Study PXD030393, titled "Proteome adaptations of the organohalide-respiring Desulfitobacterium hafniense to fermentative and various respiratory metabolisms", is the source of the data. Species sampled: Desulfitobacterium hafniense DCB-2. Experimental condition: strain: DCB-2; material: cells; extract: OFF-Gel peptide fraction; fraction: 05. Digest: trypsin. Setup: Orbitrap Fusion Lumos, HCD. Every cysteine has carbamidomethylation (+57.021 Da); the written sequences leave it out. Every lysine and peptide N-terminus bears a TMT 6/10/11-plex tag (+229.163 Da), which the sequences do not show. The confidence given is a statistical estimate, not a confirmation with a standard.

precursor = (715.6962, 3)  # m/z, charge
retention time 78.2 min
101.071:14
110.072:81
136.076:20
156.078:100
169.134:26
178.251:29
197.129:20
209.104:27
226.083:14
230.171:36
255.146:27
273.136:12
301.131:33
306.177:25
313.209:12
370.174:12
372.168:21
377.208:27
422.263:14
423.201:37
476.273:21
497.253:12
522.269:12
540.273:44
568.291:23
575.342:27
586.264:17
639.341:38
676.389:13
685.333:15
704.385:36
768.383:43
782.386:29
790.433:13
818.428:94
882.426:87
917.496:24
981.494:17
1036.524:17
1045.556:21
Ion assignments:
156.078,y1
255.146,y2
370.174,y3
1036.524,y9
377.208,b1
540.273,b2
639.341,b3
768.383,b4
882.426,b5
981.494,b6
522.269,y5-H2O
476.273,b2-CH4SO
575.342,b3-CH4SO
704.385,b4-CH4SO
818.428,b5-CH4SO
917.496,b6-CH4SO
1045.556,b7-CH4SO
169.134,internal-PV-CO
197.129,internal-PV
209.104,internal-HA
273.136,internal-YH-CO
301.131,internal-YH
372.168,internal-YHA
423.201,internal-HAVD
497.253,internal-PVYH
568.291,internal-PVYHA
101.071,imm(Q)
110.072,imm(H)
136.076,imm(Y)
230.171,tag ion
ID: M[+15.9949]YVENVQPVYHAVDVH
ID confidence: 99%
Calculated mass: 2144.0564 Da
From protein: Radical SAM domain protein (Dhaf_4172, B8FTT8)
Location: 209-224
Observed mass: 2144.067 Da
Peptide ends: one end was not made by the enzyme